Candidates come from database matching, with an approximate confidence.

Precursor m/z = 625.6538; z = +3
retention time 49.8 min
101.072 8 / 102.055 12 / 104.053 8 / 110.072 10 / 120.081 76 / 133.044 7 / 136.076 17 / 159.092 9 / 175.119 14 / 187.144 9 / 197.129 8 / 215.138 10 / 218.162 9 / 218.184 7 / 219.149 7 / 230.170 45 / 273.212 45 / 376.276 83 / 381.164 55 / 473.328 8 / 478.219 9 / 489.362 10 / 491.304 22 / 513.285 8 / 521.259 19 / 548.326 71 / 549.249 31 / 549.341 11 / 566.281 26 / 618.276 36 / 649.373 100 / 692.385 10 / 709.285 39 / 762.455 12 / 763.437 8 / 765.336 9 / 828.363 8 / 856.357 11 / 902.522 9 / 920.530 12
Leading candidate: (+229.16)-C(+47.98)PAC(+57.02)FVGTITGDK(+229.16)
Confidence: probable
Modified residues: a TMT 6/10/11-plex tag on the N-terminus, trioxidation on C1, carbamidomethylation on C4 and a TMT 6/10/11-plex tag on K13; Formula: C74[13C]8H133N17[15N]2O26S2; Error: +4.1 ppm; Share of listed intensity explained: 70%; Cleavages seen: 11 of 12; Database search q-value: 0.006; Protein match: Phosphoribosylformylglycinamidine synthase (Pfas, D4AB17); Taxon: Rattus norvegicus; Precursor neutral mass: 1873.940 Da; Residues the ladder does not order: G7-T8
Labelled peaks: 649.373 (y4), 376.276 (y1), 120.081 (F immonium), 548.326 (y3), 381.164 (b1), 230.170 (whole tag), 709.285 (b4), 549.249 (b3), 491.304 (y2), 521.259 (a3), 920.530 (y7), 762.455 (y5), 856.357 (b5), 215.138 (TI internal), 478.219 (b2), 902.522 (y7-H2O), 187.144 (TI-CO internal), 197.129 (TI-H2O internal), 828.363 (a5), 133.044 (C(cam) immonium)

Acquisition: This sample is of Rattus norvegicus origin. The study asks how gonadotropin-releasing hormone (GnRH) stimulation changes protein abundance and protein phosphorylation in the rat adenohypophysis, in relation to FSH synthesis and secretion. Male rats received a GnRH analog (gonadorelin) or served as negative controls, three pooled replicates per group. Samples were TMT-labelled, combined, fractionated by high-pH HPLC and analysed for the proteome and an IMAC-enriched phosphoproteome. Sample details: material: adenohypophysis; multiplexed conditions: negative control and GnRH (gonadorelin) treated. Digested with trypsin. The measurements used Q Exactive HF as the mass spectrometer and HCD for fragmentation.